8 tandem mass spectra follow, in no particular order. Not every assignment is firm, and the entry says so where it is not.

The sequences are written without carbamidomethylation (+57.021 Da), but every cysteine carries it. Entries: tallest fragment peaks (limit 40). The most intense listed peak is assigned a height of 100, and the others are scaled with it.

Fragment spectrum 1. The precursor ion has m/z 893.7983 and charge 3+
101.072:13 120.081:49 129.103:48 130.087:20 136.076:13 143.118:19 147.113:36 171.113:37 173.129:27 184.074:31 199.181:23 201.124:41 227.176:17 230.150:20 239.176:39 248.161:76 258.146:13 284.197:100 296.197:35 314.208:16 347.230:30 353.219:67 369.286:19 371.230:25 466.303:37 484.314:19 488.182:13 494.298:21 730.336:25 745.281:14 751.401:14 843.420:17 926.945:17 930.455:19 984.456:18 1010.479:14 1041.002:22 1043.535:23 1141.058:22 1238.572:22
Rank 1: LGILSLLDEESRLPMGSDEQFVTK via the M+2 peak 99%
Modified residues: none
Explained intensity: 75%
Bond coverage: 14 of 23
Ions assigned: [(284.20, "b3"), (248.16, "y2"), (120.08, "F immonium"), (129.10, "y1-H2O"), (201.12, "internal-LS"), (171.11, "b2"), (466.30, "b5-H2O"), (147.11, "y1"), (296.20, "internal-ILS-H2O"), (347.23, "y3"), (173.13, "internal-LS-CO"), (371.23, "internal-GILS"), (199.18, "internal-IL-CO"), (1041.00, "y18++"), (1238.57, "y11"), (1141.06, "y20++"), (494.30, "y4"), (130.09, "y1-NH3"), (230.15, "y2-H2O"), (484.31, "b5"), (143.12, "a2"), (984.46, "y17++"), (926.95, "y16++"), (227.18, "internal-IL"), (314.21, "internal-ILS"), (751.40, "y6"), (1010.48, "y9"), (101.07, "Q immonium"), (488.18, "internal-PMGSD")]

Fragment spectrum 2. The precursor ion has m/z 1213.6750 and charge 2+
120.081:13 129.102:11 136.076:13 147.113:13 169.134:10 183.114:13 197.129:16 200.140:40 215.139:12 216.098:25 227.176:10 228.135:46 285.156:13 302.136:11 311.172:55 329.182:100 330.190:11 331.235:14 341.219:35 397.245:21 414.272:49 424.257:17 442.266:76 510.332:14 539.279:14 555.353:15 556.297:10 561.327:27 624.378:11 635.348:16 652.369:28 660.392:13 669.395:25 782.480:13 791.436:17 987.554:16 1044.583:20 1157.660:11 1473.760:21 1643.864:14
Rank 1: LTNIINIGIGGSDLGPVMVTEALK via the M+1 peak 99%
Modified residues: none
Explained intensity: 84%
Bond coverage: 15 of 23
Ions assigned: [(329.18, "b3"), (442.27, "b4"), (311.17, "b3-H2O"), (414.27, "a4"), (228.14, "internal-NI"), (200.14, "internal-NI-CO"), (341.22, "internal-NII"), (652.37, "b6-NH3"), (561.33, "y5"), (669.40, "b6"), (216.10, "internal-TN"), (1473.76, "y15"), (1044.58, "y10"), (791.44, "y7"), (424.26, "b4-H2O"), (987.55, "y9"), (197.13, "b2-H2O"), (555.35, "b5"), (331.24, "y3"), (1643.86, "y17"), (147.11, "y1"), (660.39, "y6"), (782.48, "b7"), (285.16, "internal-NIG"), (215.14, "b2"), (129.10, "y1-H2O"), (302.14, "internal-TEA"), (1157.66, "y11"), (227.18, "internal-II")]

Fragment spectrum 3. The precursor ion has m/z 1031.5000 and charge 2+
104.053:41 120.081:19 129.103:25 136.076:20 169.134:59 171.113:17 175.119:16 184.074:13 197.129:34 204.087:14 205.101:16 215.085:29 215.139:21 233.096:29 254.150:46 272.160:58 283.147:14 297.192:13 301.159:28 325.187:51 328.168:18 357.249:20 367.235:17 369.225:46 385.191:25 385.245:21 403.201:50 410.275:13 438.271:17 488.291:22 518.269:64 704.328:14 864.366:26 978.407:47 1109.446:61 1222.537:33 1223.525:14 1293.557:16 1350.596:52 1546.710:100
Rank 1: MTLGLPVGAIMNCAD(+14.02)NSGAR 40%; else MTLGLPVGAIMNCADNSGAR(+14.02) 15%
These differ only in where the modification sits.
Ions assigned (top candidate): [(1546.71, "y15"), (1109.45, "y10"), (169.13, "internal-PV-CO"), (272.16, "internal-TLG"), (1350.60, "y13"), (325.19, "internal-PVGA"), (403.20, "b4"), (978.41, "y9"), (254.15, "internal-PVG"), (104.05, "M immonium"), (197.13, "internal-PV"), (1222.54, "y11"), (233.10, "b2"), (215.09, "b2-H2O"), (864.37, "y8"), (385.19, "b4-H2O"), (385.25, "internal-TLGL"), (215.14, "internal-TL"), (328.17, "b3-H2O"), (171.11, "internal-LG"), (438.27, "internal-PVGAI"), (367.24, "internal-GLPV"), (205.10, "a2"), (175.12, "y1"), (1293.56, "y12"), (704.33, "y7")]

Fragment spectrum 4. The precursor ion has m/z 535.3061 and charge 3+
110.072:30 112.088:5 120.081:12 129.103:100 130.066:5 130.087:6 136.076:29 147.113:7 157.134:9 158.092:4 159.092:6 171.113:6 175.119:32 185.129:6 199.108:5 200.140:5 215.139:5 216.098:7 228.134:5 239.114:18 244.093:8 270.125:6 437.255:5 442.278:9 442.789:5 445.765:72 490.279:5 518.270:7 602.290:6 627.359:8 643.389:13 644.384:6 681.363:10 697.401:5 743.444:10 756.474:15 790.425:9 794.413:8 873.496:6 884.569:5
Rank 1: IKNELDPTLTFRR via the M+1 peak 80%
Ions assigned: [(445.77, "y7++"), (175.12, "y1"), (120.08, "F immonium"), (681.36, "y11++"), (873.50, "y7-NH3"), (437.26, "y7-NH3++"), (112.09, "R-NH3 immonium"), (158.09, "y1-NH3")]

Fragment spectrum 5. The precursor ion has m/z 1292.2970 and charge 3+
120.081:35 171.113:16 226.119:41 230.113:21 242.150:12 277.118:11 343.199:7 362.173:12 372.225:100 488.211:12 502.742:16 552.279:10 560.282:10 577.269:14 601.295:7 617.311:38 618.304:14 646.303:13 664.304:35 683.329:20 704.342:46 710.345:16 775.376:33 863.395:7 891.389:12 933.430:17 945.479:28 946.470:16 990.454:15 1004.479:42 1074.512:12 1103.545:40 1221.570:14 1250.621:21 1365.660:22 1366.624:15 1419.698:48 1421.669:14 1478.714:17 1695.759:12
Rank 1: IGGPDHSPTAAVFDLGGGSTQIVFEPTFEGLASGGMPQK via the M+2 peak 80%; else IGGPDHSPTAAVFDLGGGSTQ(+0.98)IVFEPTFEGLASGGMPQK via the M+1 peak 10%
Either deamidation, or the instrument picked a heavier isotope.
Ions assigned (top candidate): [(372.23, "y3"), (1419.70, "y14"), (704.34, "y7"), (1004.48, "b11"), (226.12, "internal-PQ"), (1103.55, "b12"), (617.31, "y6"), (664.30, "b7"), (120.08, "F immonium"), (775.38, "y8"), (945.48, "y10"), (1365.66, "b14"), (230.11, "internal-TQ"), (1250.62, "b13"), (683.33, "b14++"), (1478.71, "b15"), (933.43, "b10"), (502.74, "b11++"), (710.35, "y14++"), (171.11, "b2"), (1221.57, "y12"), (577.27, "b6"), (646.30, "b7-H2O"), (362.17, "internal-VFD"), (242.15, "internal-QI"), (1074.51, "y11"), (277.12, "internal-FE"), (552.28, "b12++"), (560.28, "y5"), (343.20, "internal-TQI")]

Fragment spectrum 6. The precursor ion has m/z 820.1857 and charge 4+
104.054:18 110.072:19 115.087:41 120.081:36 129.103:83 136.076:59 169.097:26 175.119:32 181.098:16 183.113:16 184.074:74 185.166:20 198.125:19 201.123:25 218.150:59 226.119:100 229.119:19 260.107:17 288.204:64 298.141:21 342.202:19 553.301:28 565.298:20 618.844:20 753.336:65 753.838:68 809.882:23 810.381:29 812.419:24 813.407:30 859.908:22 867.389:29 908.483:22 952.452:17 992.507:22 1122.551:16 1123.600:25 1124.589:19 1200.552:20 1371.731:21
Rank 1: AGIHDMELLAAYLDALEVTDKVSFDLSLAR via the M+1 peak 35%
Ions assigned: [(136.08, "Y immonium"), (120.08, "F immonium"), (175.12, "y1"), (867.39, "b8"), (908.48, "y8"), (110.07, "H immonium"), (104.05, "M immonium"), (1122.55, "b11")]

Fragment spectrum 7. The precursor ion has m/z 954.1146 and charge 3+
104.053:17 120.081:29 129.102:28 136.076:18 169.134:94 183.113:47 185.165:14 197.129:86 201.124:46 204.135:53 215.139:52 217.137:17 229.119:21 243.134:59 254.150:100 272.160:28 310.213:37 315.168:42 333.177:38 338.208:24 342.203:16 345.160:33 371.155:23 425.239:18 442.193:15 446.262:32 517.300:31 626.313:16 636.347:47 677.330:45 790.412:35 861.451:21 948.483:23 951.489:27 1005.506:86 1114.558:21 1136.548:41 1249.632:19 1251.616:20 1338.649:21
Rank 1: ELLSSYGFDGDETPVIMGSALCALEGK via the M+1 peak 90%
Modified residues: only the fixed ones
Explained intensity: 82%
Bond coverage: 12 of 26
Ions assigned: [(254.15, "internal-SAL-H2O"), (169.13, "internal-PV-CO"), (197.13, "internal-PV"), (1005.51, "y10"), (243.13, "b2"), (204.14, "y2"), (215.14, "a2"), (183.11, "internal-LS-H2O"), (201.12, "internal-LS"), (677.33, "y6"), (315.17, "y3-H2O"), (1136.55, "y11"), (333.18, "y3"), (310.21, "internal-PVI"), (790.41, "y7"), (345.16, "internal-ALC"), (446.26, "y4"), (517.30, "y5"), (120.08, "F immonium"), (129.10, "y1-H2O"), (272.16, "internal-SAL"), (338.21, "b3-H2O"), (948.48, "y9"), (861.45, "y8"), (1249.63, "y12"), (136.08, "Y immonium"), (425.24, "b4-H2O"), (104.05, "M immonium")]

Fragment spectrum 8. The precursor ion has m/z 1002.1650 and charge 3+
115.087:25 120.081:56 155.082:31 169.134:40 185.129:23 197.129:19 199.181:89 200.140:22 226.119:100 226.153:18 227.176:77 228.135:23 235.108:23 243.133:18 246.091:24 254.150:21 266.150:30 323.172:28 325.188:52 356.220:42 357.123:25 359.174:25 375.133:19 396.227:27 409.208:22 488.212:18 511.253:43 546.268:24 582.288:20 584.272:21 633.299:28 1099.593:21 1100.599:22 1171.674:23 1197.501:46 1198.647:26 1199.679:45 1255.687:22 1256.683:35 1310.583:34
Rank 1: LLEMNLVNAPQVADAILGNDMFSHFDK via the M+2 peak 75%; else LLEMNLVN(+0.98)APQVADAILGNDMFSHFDK via the M+1 peak 10%
Either deamidation, or the instrument picked a heavier isotope.
Ions assigned (top candidate): [(199.18, "a2"), (227.18, "b2"), (120.08, "F immonium"), (325.19, "internal-PQV"), (1197.50, "y10"), (511.25, "internal-PQVAD"), (356.22, "b3"), (1310.58, "y11"), (633.30, "y5"), (396.23, "internal-APQV"), (359.17, "internal-MNL"), (357.12, "internal-EMN-H2O"), (546.27, "y4"), (409.21, "y3"), (584.27, "b5-NH3"), (582.29, "internal-PQVADA"), (375.13, "internal-EMN")]

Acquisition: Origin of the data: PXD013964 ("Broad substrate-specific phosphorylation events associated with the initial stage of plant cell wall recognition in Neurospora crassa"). Taxon: Neurospora crassa. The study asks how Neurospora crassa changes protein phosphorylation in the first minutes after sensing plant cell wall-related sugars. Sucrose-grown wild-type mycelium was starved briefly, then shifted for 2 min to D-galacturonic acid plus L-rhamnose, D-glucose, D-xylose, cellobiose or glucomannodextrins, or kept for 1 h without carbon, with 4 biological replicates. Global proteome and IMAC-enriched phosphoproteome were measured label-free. Sample conditions: strain: FGSC 2489; genotype: wild type; medium: Vogel's salts, pre-grown on 2% sucrose; treatment: D-galacturonic acid + L-rhamnose; dose: 1 mM each; time: 2 minute. The enzyme used for digestion was trypsin. MS used: Q Exactive.